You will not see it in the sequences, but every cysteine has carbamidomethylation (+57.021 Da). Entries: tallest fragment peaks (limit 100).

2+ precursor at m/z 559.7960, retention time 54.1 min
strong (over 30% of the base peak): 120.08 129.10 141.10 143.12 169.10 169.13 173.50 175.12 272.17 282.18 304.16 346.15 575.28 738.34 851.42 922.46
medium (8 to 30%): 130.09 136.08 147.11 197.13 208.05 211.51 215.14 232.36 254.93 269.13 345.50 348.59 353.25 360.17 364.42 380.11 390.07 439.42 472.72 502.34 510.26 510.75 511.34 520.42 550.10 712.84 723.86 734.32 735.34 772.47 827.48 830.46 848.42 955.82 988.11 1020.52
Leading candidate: VPAIYGVDT(+27.99)R - 90%
Mods: formylation on T9
Elemental formula: C50H79N13O16
Theoretical neutral mass: 1117.5768 Da
Precursor mass error: +0.6 ppm
Explained intensity: 35%
Backbone bonds with an ion: 7 of 9
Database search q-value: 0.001
Protein: Carbamoyl-phosphate synthase [ammonia], mitochondrial (Cps1, Q8C196)
Protein positions: 158-167
Species: Mus musculus
Precursor neutral mass: 1117.577 Da
Residues the ladder does not order: G6-D8
Peak labels: imm Y = 136.08, a2 = 169.13, y1 = 175.12, b2 = 197.13, int. PAI = 282.18, y2 = 304.16, y9 2+ = 510.26, y5 = 575.28, y6 = 738.34, y7 = 851.42, y8 = 922.46

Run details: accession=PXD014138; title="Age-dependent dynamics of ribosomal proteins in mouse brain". The sample comes from Mus musculus. The protease used was trypsin. Analysis was carried out on Orbitrap Fusion.